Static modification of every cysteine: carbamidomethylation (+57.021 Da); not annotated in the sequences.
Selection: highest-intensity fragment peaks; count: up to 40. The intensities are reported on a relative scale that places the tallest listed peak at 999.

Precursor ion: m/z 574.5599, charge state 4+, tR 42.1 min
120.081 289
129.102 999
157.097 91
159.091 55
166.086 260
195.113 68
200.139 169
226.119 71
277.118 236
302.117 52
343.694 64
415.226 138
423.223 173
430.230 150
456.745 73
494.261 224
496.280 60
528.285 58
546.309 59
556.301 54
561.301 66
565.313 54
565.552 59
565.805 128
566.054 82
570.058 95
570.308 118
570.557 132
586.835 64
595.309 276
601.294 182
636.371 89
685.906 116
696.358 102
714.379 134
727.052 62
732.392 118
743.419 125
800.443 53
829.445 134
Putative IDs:
#1 VGNKSDLTTKKVVDNTTAKEF (0.99)
Modifications: none
Calculated monoisotopic mass: 2294.2118 Da
Share of listed intensity explained: 76%
Cleavages seen: 12 of 20
Precursor neutral mass: 2294.210 Da
Stretches of unproven order: V1-G2, N3-D6, T8-K11, K19-E20
Annotation: 120.081 is imm F; 129.102 is a2+; 157.097 is b2+; 166.086 is y1+; 200.139 is int AK; 277.118 is y2-H2O+; 423.223 is y3+; 430.230 is int TAKE; 494.261 is y4+; 570.058 is prec-H2O++++; 570.308 is prec-NH3++++; 570.557 is prec-NH3++++ isotope; 586.835 is b11++; 595.309 is y5+; 601.294 is b6+; 636.371 is b12++; 685.906 is b13++; 696.358 is y6+; 714.379 is b7+; 732.392 is y13-NH3++; 743.419 is b14++; 800.443 is b15++

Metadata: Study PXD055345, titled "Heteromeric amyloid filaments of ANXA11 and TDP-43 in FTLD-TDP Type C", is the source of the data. The sample comes from Homo sapiens. Sample details: material: prefrontal cortex, sarkosyl-insoluble filament extract; clinical group: FTLD-TDP type C; extract: sarkosyl-insoluble, chymotrypsin digest; fraction: 3. Digestion of the proteins employed chymotrypsin. Spectra were acquired by HCD fragmentation; the instrument was Q Exactive Plus.